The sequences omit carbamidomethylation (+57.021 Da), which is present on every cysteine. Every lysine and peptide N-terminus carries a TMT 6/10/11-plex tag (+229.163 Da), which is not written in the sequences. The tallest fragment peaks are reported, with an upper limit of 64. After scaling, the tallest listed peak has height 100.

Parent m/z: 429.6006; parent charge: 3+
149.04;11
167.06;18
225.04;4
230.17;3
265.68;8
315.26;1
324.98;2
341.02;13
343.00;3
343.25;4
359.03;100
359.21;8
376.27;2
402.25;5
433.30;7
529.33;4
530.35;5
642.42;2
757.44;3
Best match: IWLDPGK (secure)
Modified residues: only the fixed ones
Formula: C56[13C]8H101N11[15N]2O14
Mass error: -0.0 ppm
Share of listed intensity explained: 18%
Precursor neutral mass: 1285.780 Da
Order not fixed by the main ion series: none
Fragment matches:
149.04;11 unassigned
167.06;18 unassigned
225.04;4 unassigned
230.17;3 whole tag
265.68;8 y3++
315.26;1 a1
324.98;2 unassigned
341.02;13 unassigned
343.00;3 unassigned
343.25;4 b1
359.03;100 unassigned
359.21;8 unassigned
376.27;2 y1
402.25;5 unassigned
433.30;7 y2
529.33;4 b2
530.35;5 y3
642.42;2 b3
757.44;3 b4

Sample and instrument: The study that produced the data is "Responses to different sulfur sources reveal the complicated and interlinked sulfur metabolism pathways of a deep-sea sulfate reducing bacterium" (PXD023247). This sample is of Oceanidesulfovibrio marinus origin. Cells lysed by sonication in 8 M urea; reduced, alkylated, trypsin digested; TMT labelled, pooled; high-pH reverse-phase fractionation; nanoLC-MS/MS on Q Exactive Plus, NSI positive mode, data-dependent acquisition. Recorded for this sample: run type: fraction series; strain: CS1; material: cells. Digestion of the proteins employed trypsin. Mass spectrometer Q Exactive Plus, fragmentation HCD.